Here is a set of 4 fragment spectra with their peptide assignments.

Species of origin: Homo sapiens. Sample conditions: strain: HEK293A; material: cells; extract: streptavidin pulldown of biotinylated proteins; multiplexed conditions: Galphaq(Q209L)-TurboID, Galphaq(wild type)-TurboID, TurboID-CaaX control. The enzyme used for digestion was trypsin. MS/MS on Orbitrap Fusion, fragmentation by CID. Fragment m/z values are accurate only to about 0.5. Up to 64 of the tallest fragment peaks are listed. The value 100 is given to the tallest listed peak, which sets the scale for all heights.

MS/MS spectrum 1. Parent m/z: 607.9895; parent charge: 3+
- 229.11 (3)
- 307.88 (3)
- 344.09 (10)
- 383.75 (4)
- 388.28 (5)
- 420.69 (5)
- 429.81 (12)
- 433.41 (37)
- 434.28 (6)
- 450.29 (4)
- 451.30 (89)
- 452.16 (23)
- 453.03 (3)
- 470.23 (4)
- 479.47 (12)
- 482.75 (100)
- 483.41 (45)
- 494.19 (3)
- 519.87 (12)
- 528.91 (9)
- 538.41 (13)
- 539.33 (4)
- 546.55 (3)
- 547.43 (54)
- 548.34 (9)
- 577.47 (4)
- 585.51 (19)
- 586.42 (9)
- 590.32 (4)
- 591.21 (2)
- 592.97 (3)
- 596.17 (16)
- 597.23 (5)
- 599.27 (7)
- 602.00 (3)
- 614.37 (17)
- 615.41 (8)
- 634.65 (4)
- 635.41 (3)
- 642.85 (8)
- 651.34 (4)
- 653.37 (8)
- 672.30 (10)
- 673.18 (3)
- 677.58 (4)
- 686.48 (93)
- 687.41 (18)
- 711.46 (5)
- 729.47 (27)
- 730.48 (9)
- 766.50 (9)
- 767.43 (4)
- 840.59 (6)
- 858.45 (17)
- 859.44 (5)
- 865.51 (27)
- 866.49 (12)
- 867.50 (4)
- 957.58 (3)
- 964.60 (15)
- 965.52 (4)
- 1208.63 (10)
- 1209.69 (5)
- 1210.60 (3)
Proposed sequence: (tmtpro)-SMQDVVEDYK(tmtpro)
Probability correct: 99%
Molecular formula: C67[13C]14H130N14[15N]4O26S; Bonds covered: 7 of 9; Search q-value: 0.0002; Observed mass: 1820.947 Da; Order not shown by the fragments: S1-Q3
Identified fragments:
- 229.11 (3) "unknown"
- 307.88 (3) "y2++"
- 344.09 (10) "unknown"
- 383.75 (4) "unknown"
- 388.28 (5) "unknown"
- 420.69 (5) "unknown"
- 429.81 (12) "y4++"
- 433.41 (37) "b5++"
- 434.28 (6) "unknown"
- 450.29 (4) "unknown"
- 451.30 (89) "y1"
- 452.16 (23) "y1 isotope"
- 453.03 (3) "unknown"
- 470.23 (4) "unknown"
- 479.47 (12) "y5++"
- 482.75 (100) "b6++"
- 483.41 (45) "unknown"
- 494.19 (3) "unknown"
- 519.87 (12) "y6-H2O++"
- 528.91 (9) "y6++"
- 538.41 (13) "b7-H2O++"
- 539.33 (4) "unknown"
- 546.55 (3) "unknown"
- 547.43 (54) "b7++"
- 548.34 (9) "unknown"
- 577.47 (4) "unknown"
- 585.51 (19) "unknown"
- 586.42 (9) "unknown"
- 590.32 (4) "unknown"
- 591.21 (2) "unknown"
- 592.97 (3) "unknown"
- 596.17 (16) "unknown"
- 597.23 (5) "unknown"
- 599.27 (7) "unknown"
- 602.00 (3) "unknown"
- 614.37 (17) "y2"
- 615.41 (8) "y2 isotope"
- 634.65 (4) "unknown"
- 635.41 (3) "unknown"
- 642.85 (8) "unknown"
- 651.34 (4) "b3"
- 653.37 (8) "unknown"
- 672.30 (10) "unknown"
- 673.18 (3) "unknown"
- 677.58 (4) "unknown"
- 686.48 (93) "b9++"
- 687.41 (18) "unknown"
- 711.46 (5) "y3-H2O"
- 729.47 (27) "y3"
- 730.48 (9) "y3 isotope"
- 766.50 (9) "b4"
- 767.43 (4) "b4 isotope"
- 840.59 (6) "unknown"
- 858.45 (17) "y4"
- 859.44 (5) "y4 isotope"
- 865.51 (27) "b5"
- 866.49 (12) "b5 isotope"
- 867.50 (4) "unknown"
- 957.58 (3) "y5"
- 964.60 (15) "b6"
- 965.52 (4) "b6 isotope"
- 1208.63 (10) "b8"
- 1209.69 (5) "b8 isotope"
- 1210.60 (3) "unknown"

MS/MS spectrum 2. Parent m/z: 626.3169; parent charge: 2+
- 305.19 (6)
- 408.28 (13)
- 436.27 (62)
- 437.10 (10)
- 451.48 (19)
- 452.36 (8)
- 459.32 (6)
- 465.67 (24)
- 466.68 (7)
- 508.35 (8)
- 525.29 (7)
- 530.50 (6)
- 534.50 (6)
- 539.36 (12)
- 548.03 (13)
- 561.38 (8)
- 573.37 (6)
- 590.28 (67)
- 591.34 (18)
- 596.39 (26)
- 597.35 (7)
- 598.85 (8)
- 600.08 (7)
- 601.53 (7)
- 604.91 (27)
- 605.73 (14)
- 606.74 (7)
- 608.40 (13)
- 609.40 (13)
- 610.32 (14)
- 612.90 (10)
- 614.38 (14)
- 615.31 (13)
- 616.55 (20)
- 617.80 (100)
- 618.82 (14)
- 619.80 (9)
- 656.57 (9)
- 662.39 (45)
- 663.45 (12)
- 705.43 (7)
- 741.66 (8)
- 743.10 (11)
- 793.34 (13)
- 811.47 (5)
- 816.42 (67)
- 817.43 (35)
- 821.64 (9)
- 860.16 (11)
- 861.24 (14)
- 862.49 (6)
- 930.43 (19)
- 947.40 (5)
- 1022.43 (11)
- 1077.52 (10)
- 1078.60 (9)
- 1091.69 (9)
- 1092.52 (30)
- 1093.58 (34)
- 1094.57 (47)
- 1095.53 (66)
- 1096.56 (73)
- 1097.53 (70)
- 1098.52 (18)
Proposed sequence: (tmtpro)-MPEMHFR
Probability correct: 90%
Molecular formula: C49[13C]7H87N13[15N]2O13S2; Bonds covered: 5 of 6; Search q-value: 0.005; Observed mass: 1250.619 Da; Order not shown by the fragments: P2-E3
Identified fragments:
- 305.19 (6) "y2-NH3"
- 408.28 (13) "a1"
- 436.27 (62) "b1"
- 437.10 (10) "b1 isotope"
- 451.48 (19) "unknown"
- 452.36 (8) "unknown"
- 459.32 (6) "y3"
- 465.67 (24) "unknown"
- 466.68 (7) "unknown"
- 508.35 (8) "unknown"
- 525.29 (7) "unknown"
- 530.50 (6) "unknown"
- 534.50 (6) "unknown"
- 539.36 (12) "unknown"
- 548.03 (13) "unknown"
- 561.38 (8) "unknown"
- 573.37 (6) "y4-NH3"
- 590.28 (67) "y4"
- 591.34 (18) "y4 isotope"
- 596.39 (26) "unknown"
- 597.35 (7) "unknown"
- 598.85 (8) "unknown"
- 600.08 (7) "unknown"
- 601.53 (7) "unknown"
- 604.91 (27) "unknown"
- 605.73 (14) "unknown"
- 606.74 (7) "unknown"
- 608.40 (13) "unknown"
- 609.40 (13) "unknown"
- 610.32 (14) "unknown"
- 612.90 (10) "unknown"
- 614.38 (14) "unknown"
- 615.31 (13) "unknown"
- 616.55 (20) "unknown"
- 617.80 (100) "parent-H2O++"
- 618.82 (14) "unknown"
- 619.80 (9) "unknown"
- 656.57 (9) "unknown"
- 662.39 (45) "b3"
- 663.45 (12) "b3 isotope"
- 705.43 (7) "unknown"
- 741.66 (8) "unknown"
- 743.10 (11) "unknown"
- 793.34 (13) "b4"
- 811.47 (5) "unknown"
- 816.42 (67) "y6"
- 817.43 (35) "y6 isotope"
- 821.64 (9) "unknown"
- 860.16 (11) "unknown"
- 861.24 (14) "unknown"
- 862.49 (6) "unknown"
- 930.43 (19) "b5"
- 947.40 (5) "unknown"
- 1022.43 (11) "unknown"
- 1077.52 (10) "b6"
- 1078.60 (9) "unknown"
- 1091.69 (9) "unknown"
- 1092.52 (30) "unknown"
- 1093.58 (34) "unknown"
- 1094.57 (47) "unknown"
- 1095.53 (66) "unknown"
- 1096.56 (73) "unknown"
- 1097.53 (70) "unknown"
- 1098.52 (18) "unknown"

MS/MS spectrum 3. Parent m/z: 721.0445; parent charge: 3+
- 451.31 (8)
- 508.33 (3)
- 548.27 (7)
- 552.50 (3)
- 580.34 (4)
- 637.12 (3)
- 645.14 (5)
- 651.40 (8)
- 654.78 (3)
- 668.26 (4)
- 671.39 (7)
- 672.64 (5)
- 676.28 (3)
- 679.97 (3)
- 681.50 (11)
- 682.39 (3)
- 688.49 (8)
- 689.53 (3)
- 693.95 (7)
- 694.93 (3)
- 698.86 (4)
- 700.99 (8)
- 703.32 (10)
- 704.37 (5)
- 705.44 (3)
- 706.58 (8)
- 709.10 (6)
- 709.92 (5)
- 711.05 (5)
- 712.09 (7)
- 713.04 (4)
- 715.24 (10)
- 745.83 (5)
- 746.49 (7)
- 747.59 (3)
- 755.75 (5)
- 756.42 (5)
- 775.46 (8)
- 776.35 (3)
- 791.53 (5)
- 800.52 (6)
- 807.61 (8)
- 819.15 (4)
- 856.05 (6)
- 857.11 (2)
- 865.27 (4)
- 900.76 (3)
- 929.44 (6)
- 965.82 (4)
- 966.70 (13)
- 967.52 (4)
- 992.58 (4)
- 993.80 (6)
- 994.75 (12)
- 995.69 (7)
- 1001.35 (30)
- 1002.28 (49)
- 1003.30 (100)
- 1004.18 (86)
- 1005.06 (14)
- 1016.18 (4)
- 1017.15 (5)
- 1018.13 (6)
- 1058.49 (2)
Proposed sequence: (tmtpro)-GYSPTHREEEYGK(tmtpro)
Probability correct: 90%
Molecular formula: C83[13C]14H147N21[15N]4O30; Bonds covered: 6 of 12; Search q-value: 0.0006; Observed mass: 2160.112 Da; Order not shown by the fragments: G1-S3, P4-R7
Identified fragments:
- 451.31 (8) "y1"
- 508.33 (3) "y2"
- 548.27 (7) "unknown"
- 552.50 (3) "unknown"
- 580.34 (4) "unknown"
- 637.12 (3) "unknown"
- 645.14 (5) "unknown"
- 651.40 (8) "unknown"
- 654.78 (3) "unknown"
- 668.26 (4) "unknown"
- 671.39 (7) "y3"
- 672.64 (5) "unknown"
- 676.28 (3) "unknown"
- 679.97 (3) "unknown"
- 681.50 (11) "b9++"
- 682.39 (3) "unknown"
- 688.49 (8) "unknown"
- 689.53 (3) "unknown"
- 693.95 (7) "unknown"
- 694.93 (3) "unknown"
- 698.86 (4) "unknown"
- 700.99 (8) "unknown"
- 703.32 (10) "unknown"
- 704.37 (5) "unknown"
- 705.44 (3) "unknown"
- 706.58 (8) "unknown"
- 709.10 (6) "unknown"
- 709.92 (5) "unknown"
- 711.05 (5) "unknown"
- 712.09 (7) "unknown"
- 713.04 (4) "unknown"
- 715.24 (10) "parent-H2O+++"
- 745.83 (5) "unknown"
- 746.49 (7) "unknown"
- 747.59 (3) "unknown"
- 755.75 (5) "unknown"
- 756.42 (5) "unknown"
- 775.46 (8) "y10++"
- 776.35 (3) "unknown"
- 791.53 (5) "unknown"
- 800.52 (6) "y4"
- 807.61 (8) "unknown"
- 819.15 (4) "unknown"
- 856.05 (6) "unknown"
- 857.11 (2) "unknown"
- 865.27 (4) "unknown"
- 900.76 (3) "unknown"
- 929.44 (6) "unknown"
- 965.82 (4) "unknown"
- 966.70 (13) "unknown"
- 967.52 (4) "unknown"
- 992.58 (4) "unknown"
- 993.80 (6) "unknown"
- 994.75 (12) "unknown"
- 995.69 (7) "unknown"
- 1001.35 (30) "unknown"
- 1002.28 (49) "unknown"
- 1003.30 (100) "unknown"
- 1004.18 (86) "unknown"
- 1005.06 (14) "unknown"
- 1016.18 (4) "unknown"
- 1017.15 (5) "unknown"
- 1018.13 (6) "unknown"
- 1058.49 (2) "y6"

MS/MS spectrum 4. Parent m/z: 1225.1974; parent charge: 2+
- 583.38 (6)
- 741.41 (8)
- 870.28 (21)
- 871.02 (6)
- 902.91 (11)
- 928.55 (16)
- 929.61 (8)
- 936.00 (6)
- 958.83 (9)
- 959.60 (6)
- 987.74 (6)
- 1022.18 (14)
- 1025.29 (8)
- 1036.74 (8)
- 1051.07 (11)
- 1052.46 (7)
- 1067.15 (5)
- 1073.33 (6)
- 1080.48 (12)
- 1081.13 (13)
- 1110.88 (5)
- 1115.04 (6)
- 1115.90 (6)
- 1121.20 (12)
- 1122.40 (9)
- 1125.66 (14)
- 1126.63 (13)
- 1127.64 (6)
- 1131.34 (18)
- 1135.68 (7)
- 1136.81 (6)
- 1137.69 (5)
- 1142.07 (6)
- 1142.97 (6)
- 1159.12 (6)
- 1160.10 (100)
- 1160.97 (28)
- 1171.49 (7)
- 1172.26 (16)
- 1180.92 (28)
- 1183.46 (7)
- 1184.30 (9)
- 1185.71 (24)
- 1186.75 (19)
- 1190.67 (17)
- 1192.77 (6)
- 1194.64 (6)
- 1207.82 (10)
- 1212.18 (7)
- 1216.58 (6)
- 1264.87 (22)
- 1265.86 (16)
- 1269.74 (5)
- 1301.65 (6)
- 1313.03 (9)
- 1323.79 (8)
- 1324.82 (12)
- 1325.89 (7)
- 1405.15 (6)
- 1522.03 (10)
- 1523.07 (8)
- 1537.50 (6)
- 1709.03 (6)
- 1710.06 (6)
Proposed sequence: (tmtpro)-LK(tmtpro)GEIDASVPELEGDLR
Probability correct: 90%
Molecular formula: C95[13C]14H183N23[15N]4O35; Bonds covered: 3 of 16; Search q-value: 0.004; Observed mass: 2448.380 Da; Order not shown by the fragments: L1-E4, I5-D6, A7-V9, P10-R17
Identified fragments:
- 583.38 (6) "unknown"
- 741.41 (8) "unknown"
- 870.28 (21) "unknown"
- 871.02 (6) "unknown"
- 902.91 (11) "unknown"
- 928.55 (16) "y8"
- 929.61 (8) "y8 isotope"
- 936.00 (6) "unknown"
- 958.83 (9) "unknown"
- 959.60 (6) "unknown"
- 987.74 (6) "unknown"
- 1022.18 (14) "unknown"
- 1025.29 (8) "unknown"
- 1036.74 (8) "b4"
- 1051.07 (11) "unknown"
- 1052.46 (7) "unknown"
- 1067.15 (5) "unknown"
- 1073.33 (6) "unknown"
- 1080.48 (12) "unknown"
- 1081.13 (13) "unknown"
- 1110.88 (5) "unknown"
- 1115.04 (6) "unknown"
- 1115.90 (6) "unknown"
- 1121.20 (12) "unknown"
- 1122.40 (9) "unknown"
- 1125.66 (14) "unknown"
- 1126.63 (13) "unknown"
- 1127.64 (6) "unknown"
- 1131.34 (18) "unknown"
- 1135.68 (7) "unknown"
- 1136.81 (6) "unknown"
- 1137.69 (5) "unknown"
- 1142.07 (6) "unknown"
- 1142.97 (6) "unknown"
- 1159.12 (6) "unknown"
- 1160.10 (100) "unknown"
- 1160.97 (28) "unknown"
- 1171.49 (7) "unknown"
- 1172.26 (16) "unknown"
- 1180.92 (28) "unknown"
- 1183.46 (7) "unknown"
- 1184.30 (9) "unknown"
- 1185.71 (24) "y11"
- 1186.75 (19) "y11 isotope"
- 1190.67 (17) "unknown"
- 1192.77 (6) "unknown"
- 1194.64 (6) "unknown"
- 1207.82 (10) "unknown"
- 1212.18 (7) "unknown"
- 1216.58 (6) "unknown"
- 1264.87 (22) "b6"
- 1265.86 (16) "b6 isotope"
- 1269.74 (5) "unknown"
- 1301.65 (6) "unknown"
- 1313.03 (9) "unknown"
- 1323.79 (8) "unknown"
- 1324.82 (12) "unknown"
- 1325.89 (7) "unknown"
- 1405.15 (6) "unknown"
- 1522.03 (10) "b9"
- 1523.07 (8) "b9 isotope"
- 1537.50 (6) "unknown"
- 1709.03 (6) "unknown"
- 1710.06 (6) "unknown"